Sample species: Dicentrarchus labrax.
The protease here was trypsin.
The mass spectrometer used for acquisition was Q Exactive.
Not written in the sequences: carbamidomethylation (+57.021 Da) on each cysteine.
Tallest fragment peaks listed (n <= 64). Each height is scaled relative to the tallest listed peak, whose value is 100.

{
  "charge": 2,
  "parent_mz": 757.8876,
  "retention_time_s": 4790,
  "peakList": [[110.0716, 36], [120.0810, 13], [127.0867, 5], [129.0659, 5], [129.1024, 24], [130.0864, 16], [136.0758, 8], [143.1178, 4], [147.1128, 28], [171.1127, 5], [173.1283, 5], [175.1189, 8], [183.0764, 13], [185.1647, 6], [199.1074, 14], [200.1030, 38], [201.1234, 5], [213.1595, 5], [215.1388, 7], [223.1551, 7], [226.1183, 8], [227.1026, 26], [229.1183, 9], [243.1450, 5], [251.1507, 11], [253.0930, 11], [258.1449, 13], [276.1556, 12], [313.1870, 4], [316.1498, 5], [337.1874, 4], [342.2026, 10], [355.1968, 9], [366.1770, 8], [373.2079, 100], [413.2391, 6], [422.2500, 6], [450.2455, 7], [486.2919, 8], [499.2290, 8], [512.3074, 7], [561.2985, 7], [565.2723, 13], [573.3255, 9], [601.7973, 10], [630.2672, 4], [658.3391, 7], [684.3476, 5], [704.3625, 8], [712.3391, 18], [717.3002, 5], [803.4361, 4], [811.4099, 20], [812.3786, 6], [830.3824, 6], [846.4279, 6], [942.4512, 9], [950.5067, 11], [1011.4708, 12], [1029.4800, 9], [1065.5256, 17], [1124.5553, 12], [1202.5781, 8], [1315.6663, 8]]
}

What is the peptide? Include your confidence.
AQLHDFVMSLPEK
ID confidence: high

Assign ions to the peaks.
110.0716	immonium H
120.0810	immonium F
129.1024	y1-H2O
130.0864	y1-NH3
147.1128	y1
173.1283	internal SL-CO
183.0764	b2-NH3
199.1074	internal PE-CO
200.1030	b2
201.1234	internal SL
223.1551	internal LH-CO
227.1026	internal PE
251.1507	internal LH
253.0930	internal HD
258.1449	y2-H2O
276.1556	y2
313.1870	b3
355.1968	y3-H2O
366.1770	internal LHD
373.2079	y3
422.2500	a4
450.2455	b4
486.2919	y4
499.2290	internal HDFV
565.2723	b5
573.3255	y5
601.7973	y10++
658.3391	y11++
684.3476	a6
704.3625	y6
712.3391	b6
803.4361	y7
811.4099	b7
942.4512	b8
950.5067	y8
1011.4708	b9-H2O
1029.4800	b9
1065.5256	y9
1124.5553	b10-H2O
1202.5781	y10
1315.6663	y11

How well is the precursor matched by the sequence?
m/z calculated: 757.8872. Resulting error: +0.5 ppm.

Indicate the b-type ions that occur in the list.
b2, b3, b4, b5, b6, b7, b8 and b9.

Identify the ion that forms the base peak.
m/z: 373.2079 | Ion: y3 | Description: the last 3 residues (PEK), charge 1+

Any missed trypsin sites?
Zero missed sites.